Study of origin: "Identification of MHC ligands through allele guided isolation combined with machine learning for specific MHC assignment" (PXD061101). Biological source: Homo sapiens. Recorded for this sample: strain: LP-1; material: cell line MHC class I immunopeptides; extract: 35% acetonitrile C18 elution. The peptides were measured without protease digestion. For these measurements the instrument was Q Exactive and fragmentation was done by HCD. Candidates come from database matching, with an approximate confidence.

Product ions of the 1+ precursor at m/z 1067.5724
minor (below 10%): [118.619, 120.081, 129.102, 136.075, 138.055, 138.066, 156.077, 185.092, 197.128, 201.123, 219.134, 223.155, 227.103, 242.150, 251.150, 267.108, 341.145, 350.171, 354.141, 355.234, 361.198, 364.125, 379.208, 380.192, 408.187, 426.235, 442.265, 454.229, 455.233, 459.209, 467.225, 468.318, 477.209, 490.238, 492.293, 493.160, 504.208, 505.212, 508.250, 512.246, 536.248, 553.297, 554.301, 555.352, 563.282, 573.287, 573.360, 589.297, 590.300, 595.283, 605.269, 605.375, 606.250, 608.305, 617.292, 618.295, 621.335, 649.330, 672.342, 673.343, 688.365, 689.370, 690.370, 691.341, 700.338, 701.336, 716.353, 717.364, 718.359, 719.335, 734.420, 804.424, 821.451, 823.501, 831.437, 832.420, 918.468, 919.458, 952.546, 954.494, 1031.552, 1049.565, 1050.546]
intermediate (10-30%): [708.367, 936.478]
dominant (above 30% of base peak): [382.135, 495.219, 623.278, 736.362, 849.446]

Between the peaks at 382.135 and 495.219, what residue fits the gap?
Observed difference: 113.084. Matching residue: leucine or isoleucine (L/I). Residue mass: 113.084.

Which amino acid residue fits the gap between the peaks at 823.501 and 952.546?
A difference of 129.045 is observed; it matches glutamate (E), residue mass 129.043.

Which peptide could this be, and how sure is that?
DEHLQLISL (confidence 0.99)

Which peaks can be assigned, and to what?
{"y2-H2O": 201.12, "y2": 219.13, "int(HL-CO)": 223.16, "int(LQ)": 242.15, "int(HL)": 251.15, "int(EH)": 267.11, "a3": 354.14, "int(LQL)": 355.23, "int(HLQ)": 379.21, "int(EHL)": 380.19, "b3": 382.14, "int(QLIS)": 442.27, "a4": 467.23, "int(LQLI)": 468.32, "b4-H2O": 477.21, "int(HLQL)": 492.29, "b4": 495.22, "int(EHLQ)": 508.25, "y5-H2O": 555.35, "y5": 573.36, "a5": 595.28, "b5-H2O": 605.27, "b5-NH3": 606.25, "b5": 623.28, "a6": 708.37, "b6-NH3": 719.34, "b6": 736.36, "a7": 821.45, "y7": 823.50, "b7-H2O": 831.44, "b7-NH3": 832.42, "b7": 849.45, "b8-H2O": 918.47, "b8-NH3": 919.46, "b8": 936.48, "y8": 952.55, "prec-H2O": 1049.57, "prec-NH3": 1050.55}

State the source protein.
Replication factor C subunit 4 (RFC4, P35249), residues 343 to 351.

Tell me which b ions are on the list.
b3, b4, b5, b6, b7 and b8.

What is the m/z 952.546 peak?
mz=952.546; ion=y8; description=the last 8 residues (EHLQLISL), charge 1+

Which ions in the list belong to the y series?
y2, y5, y7 and y8.